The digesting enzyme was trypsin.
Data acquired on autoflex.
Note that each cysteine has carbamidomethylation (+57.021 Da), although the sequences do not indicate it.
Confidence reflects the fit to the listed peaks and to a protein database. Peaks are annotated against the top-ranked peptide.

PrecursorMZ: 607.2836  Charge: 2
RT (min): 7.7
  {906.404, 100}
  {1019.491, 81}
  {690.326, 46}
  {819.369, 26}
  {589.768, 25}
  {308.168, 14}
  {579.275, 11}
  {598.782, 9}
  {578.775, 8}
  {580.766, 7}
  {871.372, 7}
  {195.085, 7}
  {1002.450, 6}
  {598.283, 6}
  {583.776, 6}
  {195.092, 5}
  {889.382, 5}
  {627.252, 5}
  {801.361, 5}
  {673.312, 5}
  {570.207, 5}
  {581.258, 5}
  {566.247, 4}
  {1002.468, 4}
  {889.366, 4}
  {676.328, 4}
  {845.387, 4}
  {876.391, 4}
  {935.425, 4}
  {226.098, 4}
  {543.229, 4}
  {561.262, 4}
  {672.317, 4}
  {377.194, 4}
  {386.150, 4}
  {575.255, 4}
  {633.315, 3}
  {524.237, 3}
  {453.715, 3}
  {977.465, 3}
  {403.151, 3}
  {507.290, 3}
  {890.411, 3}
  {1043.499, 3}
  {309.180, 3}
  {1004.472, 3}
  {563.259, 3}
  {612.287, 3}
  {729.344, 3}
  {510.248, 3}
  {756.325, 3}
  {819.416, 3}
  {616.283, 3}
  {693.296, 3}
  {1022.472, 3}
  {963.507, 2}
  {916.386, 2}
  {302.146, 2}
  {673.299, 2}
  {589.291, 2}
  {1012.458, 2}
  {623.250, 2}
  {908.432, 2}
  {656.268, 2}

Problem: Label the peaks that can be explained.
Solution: 633.315 [y5]; 690.326 [y6 +G]; 819.369 [y7 +E]; 906.404 [y8 +S]; 453.715 [y8(2+)]; 1019.491 [y9 +L]; 510.248 [y9(2+)]; 578.775 [y10(2+) +H]; 195.085 [b2 +GH]; 308.168 [b3 +L]; 524.237 [b5 +SE]; 581.258 [b6 +G]; 616.283 [y5-NH3]; 672.317 [y6-H2O]; 673.299 [y6-NH3]; 801.361 [y7-H2O]; 889.382 [y8-NH3]; 1002.468 [y9-NH3]; 377.194 [b4-H2O]; 563.259 [b6-H2O]; 598.283 [precursor-H2O(2+)]; 598.782 [precursor-NH3(2+)]; 579.275 [y10(2+) 13C]

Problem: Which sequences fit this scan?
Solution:
#1 GHLSEGFSHSR (99%)

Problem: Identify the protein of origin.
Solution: Sequestosome-1 (SQSTM1, Q13501), residues 173 to 183.

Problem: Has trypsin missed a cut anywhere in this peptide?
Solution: Zero missed sites.

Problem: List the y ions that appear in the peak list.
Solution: y5, y6, y7, y8, y9 and y10.